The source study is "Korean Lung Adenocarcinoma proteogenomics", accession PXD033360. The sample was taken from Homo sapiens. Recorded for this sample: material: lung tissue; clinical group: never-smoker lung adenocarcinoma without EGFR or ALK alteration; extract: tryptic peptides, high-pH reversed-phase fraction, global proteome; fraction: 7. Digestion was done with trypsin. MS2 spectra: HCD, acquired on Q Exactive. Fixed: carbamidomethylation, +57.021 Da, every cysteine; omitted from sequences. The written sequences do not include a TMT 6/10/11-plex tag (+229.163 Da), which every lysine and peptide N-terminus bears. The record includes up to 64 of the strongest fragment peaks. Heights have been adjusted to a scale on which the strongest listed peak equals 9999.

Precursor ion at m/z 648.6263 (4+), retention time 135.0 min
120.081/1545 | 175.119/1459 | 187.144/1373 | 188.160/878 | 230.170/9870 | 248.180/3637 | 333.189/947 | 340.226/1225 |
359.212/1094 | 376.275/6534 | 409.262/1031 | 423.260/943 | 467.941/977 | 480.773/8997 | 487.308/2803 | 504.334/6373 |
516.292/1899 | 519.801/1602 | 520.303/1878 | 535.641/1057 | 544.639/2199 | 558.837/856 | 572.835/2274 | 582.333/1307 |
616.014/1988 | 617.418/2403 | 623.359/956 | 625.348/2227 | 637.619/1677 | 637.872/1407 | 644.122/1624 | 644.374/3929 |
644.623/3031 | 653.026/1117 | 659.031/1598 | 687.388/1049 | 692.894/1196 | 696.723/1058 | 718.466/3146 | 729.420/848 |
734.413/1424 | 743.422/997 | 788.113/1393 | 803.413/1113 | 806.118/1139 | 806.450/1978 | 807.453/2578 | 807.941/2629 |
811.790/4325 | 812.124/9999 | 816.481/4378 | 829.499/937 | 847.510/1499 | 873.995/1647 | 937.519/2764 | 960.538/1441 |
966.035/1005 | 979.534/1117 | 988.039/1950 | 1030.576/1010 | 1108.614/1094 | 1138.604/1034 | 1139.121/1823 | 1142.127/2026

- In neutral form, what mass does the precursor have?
  Take the m/z, subtract 1.00728, multiply what remains by 4, and you get 2590.476 Da.

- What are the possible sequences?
  EKEDALTRTELETLQK
Match probability: 0.99

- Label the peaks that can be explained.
  - 230.17: tag ion
- 480.77: b4++
- 376.28: y1
- 504.33: y2
- 816.48: y12++
- 644.37: p-NH3++++
- 718.47: y4
- 644.62: p-NH3++++ isotope
- 487.31: y2-NH3
- 937.52: b12++
- 807.94: b10-NH3++
- 807.45: b10-H2O++
- 617.42: y3
- 572.84: b6++
- 625.35: b12+++
- 544.64: b10+++
- 988.04: b13++
- 516.29: b5++
- 874.00: y13++
- 644.12: p-H2O++++
- 659.03: b13+++
- 847.51: y5
- 960.54: b4
- 582.33: b11+++
- 692.89: b8-NH3++
- 979.53: b13-NH3++
- 359.21: b1
- 1108.61: b15++
- 696.72: b14+++
- 743.42: b9-NH3++
- 467.94: b8+++
- 623.36: b7++
- 423.26: b3++
- 829.50: y5-H2O

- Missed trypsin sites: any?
  2 missed: after K2 and R8.